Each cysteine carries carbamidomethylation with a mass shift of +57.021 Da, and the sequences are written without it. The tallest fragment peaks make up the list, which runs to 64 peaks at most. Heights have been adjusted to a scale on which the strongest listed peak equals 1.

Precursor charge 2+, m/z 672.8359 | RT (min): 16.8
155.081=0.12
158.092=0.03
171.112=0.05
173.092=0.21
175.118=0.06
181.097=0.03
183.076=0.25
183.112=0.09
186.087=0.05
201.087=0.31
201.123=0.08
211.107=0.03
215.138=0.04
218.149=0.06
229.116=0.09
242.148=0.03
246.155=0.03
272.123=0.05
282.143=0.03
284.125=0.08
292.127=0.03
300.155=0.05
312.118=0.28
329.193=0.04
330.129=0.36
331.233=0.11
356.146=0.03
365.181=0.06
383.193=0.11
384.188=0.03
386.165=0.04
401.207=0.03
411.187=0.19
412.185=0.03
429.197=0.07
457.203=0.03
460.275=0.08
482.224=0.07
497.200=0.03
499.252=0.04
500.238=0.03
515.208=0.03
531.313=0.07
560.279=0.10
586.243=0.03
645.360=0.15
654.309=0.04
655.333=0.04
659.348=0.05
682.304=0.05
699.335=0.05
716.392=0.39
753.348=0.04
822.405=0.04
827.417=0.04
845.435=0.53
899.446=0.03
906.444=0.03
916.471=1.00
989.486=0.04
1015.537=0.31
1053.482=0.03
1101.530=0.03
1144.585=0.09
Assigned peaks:
158.092  int AN-CO
171.112  int VA
173.092  a2
183.076  b2-H2O
186.087  int AN
201.087  b2
201.123  y2-NH3
211.107  int EV-H2O
218.149  y2
229.116  int EV
272.123  int AEA
282.143  int AEV-H2O
300.155  int AEV
312.118  b3-H2O
330.129  b3
331.233  y3
386.165  int AEAN
411.187  b4-H2O
429.197  b4
460.275  y4
482.224  b5-H2O
500.238  b5
531.313  y5
645.360  y6
682.304  b7-H2O
716.392  y7
827.417  y8-H2O
845.435  y8
899.446  y9-NH3
916.471  y9
1015.537  y10
1144.585  y11
Peptide call: EAEVAEANAELAK (high)
Formula: C56H93N15O23; Monoisotopic mass: 1343.6569 Da; Precursor mass error: +0.3 ppm; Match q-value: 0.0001; Precursor neutral mass: 1343.657 Da; Order taken from the database: E1-A2, A12-K13

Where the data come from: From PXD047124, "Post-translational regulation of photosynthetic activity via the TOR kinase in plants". The sample under study is from Nicotiana benthamiana. Experimental condition: material: leaf; treatment: biotin labelling; extract: streptavidin enrichment of biotinylated proteins. Enzyme used for proteolysis: trypsin. Instrument: Q Exactive (fragmentation by HCD).